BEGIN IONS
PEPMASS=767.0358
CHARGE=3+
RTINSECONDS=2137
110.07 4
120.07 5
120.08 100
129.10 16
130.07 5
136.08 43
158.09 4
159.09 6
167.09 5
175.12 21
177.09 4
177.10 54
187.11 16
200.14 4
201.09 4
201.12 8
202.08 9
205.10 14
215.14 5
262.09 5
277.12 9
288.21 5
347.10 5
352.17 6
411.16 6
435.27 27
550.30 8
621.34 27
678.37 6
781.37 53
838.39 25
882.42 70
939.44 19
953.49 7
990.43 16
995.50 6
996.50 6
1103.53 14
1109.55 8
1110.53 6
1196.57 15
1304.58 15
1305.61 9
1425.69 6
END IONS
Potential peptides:
  GFFEVTH[+57.0215]DISNLTC[+57.0215]ADFLR (very low, 30%)
  GFFEVTHD[+57.0215]ISNLTC[+57.0215]ADFLR (very low, 25%)
  GFFE[+57.0215]VTHDISNLTC[+57.0215]ADFLR (very low, 20%)
  other (very low, 25%)
Identified fragments under the best match:
175.12 → y1
288.21 → y2
435.27 → y3
550.30 → y4
621.34 → y5
781.37 → y6
882.42 → y7
995.50 → y8
1109.55 → y9
1196.57 → y10
205.10 → b2
352.17 → b3
990.43 → b8
1103.53 → b9
1304.58 → b11
158.09 → y1-NH3
177.10 → a2
201.12 → int. VT
202.08 → int. SN
215.14 → int. LT
262.09 → int. TC[+57.0215]
277.12 → int. FE
347.10 → int. C[+57.0215]AD
411.16 → int. TH[+57.0215]D
110.07 → H immonium
120.08 → F immonium
996.50 → y8 isotope

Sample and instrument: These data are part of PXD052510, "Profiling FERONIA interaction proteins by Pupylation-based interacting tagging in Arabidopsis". The sample originates from Arabidopsis thaliana. Anti-FLAG immunoprecipitation of pupylated proteins, SDS-PAGE, in-gel trypsin digestion, C18 tip cleanup; Easy-nLC 1200 C18 42-min gradient, Orbitrap Fusion Lumos DDA, label-free quantification in Proteome Discoverer 2.2. Experimental condition: strain: Col-0; extract: anti-FLAG immunoprecipitation of pupylated proteins. The proteins underwent trypsin digestion. Acquisition: HCD on Orbitrap Fusion Lumos.